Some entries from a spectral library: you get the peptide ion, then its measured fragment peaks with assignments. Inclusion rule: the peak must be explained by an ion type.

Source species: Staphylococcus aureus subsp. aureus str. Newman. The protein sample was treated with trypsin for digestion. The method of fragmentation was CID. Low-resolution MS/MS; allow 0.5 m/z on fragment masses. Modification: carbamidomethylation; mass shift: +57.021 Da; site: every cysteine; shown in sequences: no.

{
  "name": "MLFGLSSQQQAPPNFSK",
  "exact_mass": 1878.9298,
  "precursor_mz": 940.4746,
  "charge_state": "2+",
  "peaks": [[381.24, 2.1, "y3"], [575.40, 2.8, "y5-NH3"], [592.38, 3.4, "y5"], [672.40, 7.4, "y6-NH3"], [689.43, 100.0, "y6"], [690.49, 28.7, "y6 13C"], [760.52, 16.7, "y7"], [761.61, 4.3, "y7 13C"], [818.47, 7.2, "y15^2"], [864.63, 2.4, "b8"], [871.49, 2.1, "y8-NH3"], [888.61, 5.5, "y8"], [992.70, 2.6, "b9"], [1016.56, 6.7, "y9"], [1103.57, 2.6, "b10-NH3"], [1120.60, 8.3, "b10"], [1121.62, 4.9, "b10 13C"], [1173.64, 14.1, "b11-H2O"], [1191.68, 60.9, "b11"], [1192.67, 28.3, "b11 13C"], [1231.83, 7.1, "y11"], [1232.80, 3.2, "y11 13C"], [1318.75, 7.9, "y12"], [1319.77, 6.3, "y12 13C"], [1646.77, 2.1, "b15"]]
}
Certainty: 99%

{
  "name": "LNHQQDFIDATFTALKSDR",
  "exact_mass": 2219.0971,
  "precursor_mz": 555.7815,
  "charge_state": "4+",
  "peaks": [[368.84, 4.7, "b6^2"], [442.34, 13.0, "b7^2"], [498.95, 13.8, "b8^2"], [519.99, 16.2, "y9^2"], [591.70, 2.1, "b10^2"], [613.03, 100.0, "y11^2"], [669.60, 45.5, "y12^2"], [736.42, 3.5, "b6"], [737.45, 1.4, "b6 13C"], [743.18, 10.7, "y13^2"], [800.62, 3.2, "y14^2"], [883.51, 9.8, "b7"], [884.48, 3.9, "b7 13C"]]
}
Certainty: 99%

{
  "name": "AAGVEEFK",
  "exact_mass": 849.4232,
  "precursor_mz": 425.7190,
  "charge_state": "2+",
  "peaks": [[143.07, 12.3, "b2"], [147.14, 3.1, "y1"], [200.08, 3.2, "b3"], [271.25, 10.5, "a4"], [294.24, 7.6, "y2"], [299.17, 9.5, "b4"], [405.25, 3.9, "y3-H2O"], [410.27, 3.6, "b5-H2O"], [416.62, 30.0, "precursor-H2O^2"], [552.28, 33.4, "y4"], [557.17, 3.9, "b6"], [651.35, 5.3, "y5"], [704.36, 8.7, "b7"], [708.40, 100.0, "y6"], [779.40, 4.9, "y7"]]
}
Certainty: 99%

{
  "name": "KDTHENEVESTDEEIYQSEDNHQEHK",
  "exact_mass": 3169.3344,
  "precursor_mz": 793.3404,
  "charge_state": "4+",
  "peaks": [[427.71, 20.5, "b7^2"], [477.32, 43.2, "b8^2"], [541.81, 40.1, "b9^2"], [585.23, 13.7, "b10^2"], [635.99, 11.2, "b11^2"], [693.52, 21.2, "b12^2"], [758.09, 19.6, "b13^2"], [764.53, 26.6, "y12^2"], [822.61, 8.1, "b14^2"], [829.16, 26.7, "y13^2"], [854.40, 14.2, "b7"], [879.02, 12.3, "b15^2"], [893.61, 40.6, "y14^2"], [951.07, 54.4, "y15^2"], [953.42, 7.0, "b8"], [992.66, 7.4, "y16-H2O^2"], [1001.76, 38.1, "y16^2"], [1036.34, 12.9, "y8"], [1045.14, 97.9, "y17^2"], [1082.57, 17.1, "b9"], [1083.56, 7.8, "b9 13C"], [1109.69, 100.0, "y18^2"], [1159.26, 13.8, "y19^2"]]
}
Certainty: 99%

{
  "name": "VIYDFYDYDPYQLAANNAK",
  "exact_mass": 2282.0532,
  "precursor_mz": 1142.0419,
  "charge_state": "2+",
  "peaks": [[446.32, 5.3, "y4"], [517.32, 12.1, "y5"], [588.36, 13.0, "y6"], [638.41, 7.2, "b5"], [701.39, 10.7, "y7"], [801.44, 10.9, "b6"], [812.44, 4.7, "y8-NH3"], [829.62, 10.7, "y8"], [898.56, 4.6, "b7-H2O"], [945.67, 4.2, "y16-H2O^2"], [992.52, 4.9, "y9"], [1036.14, 12.2, "y17^2"], [1051.48, 4.7, "a8"], [1061.62, 4.3, "b8-H2O"], [1079.55, 31.2, "b8"], [1089.58, 100.0, "y10"], [1176.70, 6.5, "b9-H2O"], [1194.60, 29.7, "b9"], [1204.69, 69.5, "y11"], [1367.85, 32.1, "y12"], [1454.73, 7.1, "b11"], [1465.77, 4.7, "y13-NH3"], [1482.84, 47.8, "y13"], [1582.79, 6.0, "b12"], [1645.86, 31.0, "y14"], [1695.83, 24.7, "b13"], [1766.89, 14.9, "b14"], [1792.89, 6.6, "y15"], [1837.95, 11.8, "b15"]]
}
Certainty: 90%